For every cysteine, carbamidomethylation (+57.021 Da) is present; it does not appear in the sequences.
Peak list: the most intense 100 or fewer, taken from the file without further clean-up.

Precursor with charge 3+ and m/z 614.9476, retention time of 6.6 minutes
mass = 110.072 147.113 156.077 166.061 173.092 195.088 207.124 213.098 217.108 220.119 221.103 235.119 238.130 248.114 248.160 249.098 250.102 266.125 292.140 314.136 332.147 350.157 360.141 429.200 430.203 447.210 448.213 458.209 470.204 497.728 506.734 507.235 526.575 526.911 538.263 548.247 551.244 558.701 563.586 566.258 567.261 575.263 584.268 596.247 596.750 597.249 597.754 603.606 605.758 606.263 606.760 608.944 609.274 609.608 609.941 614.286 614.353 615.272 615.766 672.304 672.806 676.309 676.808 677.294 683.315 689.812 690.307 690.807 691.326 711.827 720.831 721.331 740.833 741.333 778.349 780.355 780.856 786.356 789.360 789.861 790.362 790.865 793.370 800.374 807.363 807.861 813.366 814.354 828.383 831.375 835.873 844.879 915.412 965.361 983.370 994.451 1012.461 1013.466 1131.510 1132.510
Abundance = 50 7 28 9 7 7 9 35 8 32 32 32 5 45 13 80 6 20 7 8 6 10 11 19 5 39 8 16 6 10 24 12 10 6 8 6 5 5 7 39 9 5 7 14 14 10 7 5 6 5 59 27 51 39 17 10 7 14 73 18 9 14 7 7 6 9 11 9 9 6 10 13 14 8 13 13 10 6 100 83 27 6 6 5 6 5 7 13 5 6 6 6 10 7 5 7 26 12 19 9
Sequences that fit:
1. QHPHGHHPHGHHPHGH | 99%
Modified residues: none; Elemental formula: C80H103N35O18; Calculated mass: 1841.8220 Da; Precursor error: -0.6 ppm; From protein: Histidine-rich glycoprotein (HRG, P04196); Location: 379-394; Species: Homo sapiens; Stretches of unproven order: Q1-H2, G5-H6
Fragment matches: 789.360 y14^2 | 789.861 y14^2 13C | 249.098 b2-NH3 | 609.274 p-NH3^3 | 110.072 imm H | 248.114 b2-H2O | 566.258 int. PHGHH | 609.608 p-NH3^3 13C | 447.210 y4 | 213.098 y2 | 235.119 int. HP | 156.077 y1 | 608.944 p-H2O^3 | 790.362 y14^2 13C2 | 1012.461 y9 | 506.734 y9^2 | 266.125 b2 | 429.200 y4-H2O | 672.304 y12^2 | 609.941 p-NH3^3 13C2 | 458.209 y8^2 | 676.309 b6-H2O | 740.833 y13^2 | 778.349 y7 | 814.354 b7-NH3 | 721.331 y6 | 1013.466 y9 13C | 507.235 y9^2 13C | 690.307 b12-NH3^2 | 526.575 y14^3 | 915.412 y8 | 350.157 y3 | 207.124 int. HP-CO | 567.261 int. PHGHH 13C | 672.806 y12^2 13C | 689.812 b12-H2O^2 | 690.807 b12-NH3^2 13C | 741.333 y13^2 13C | 448.213 y4 13C | 195.088 y2-H2O | 292.140 int. PHG | 813.366 b7-H2O | 584.268 y5 | 677.294 b6-NH3 | 250.102 b2-NH3 13C | 790.865 y14^2 13C3 | 526.911 y14^3 13C | 332.147 y3-H2O | 835.873 b15-NH3^2 | 831.375 b7 | 807.363 b14-NH3^2 | 575.263 y10^2 | 807.861 b14-NH3^2 13C | 238.130 a2 | 430.203 y4-H2O 13C

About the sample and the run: The analysed material came from Homo sapiens. Sample details: material: blood plasma. Frag. method: HCD.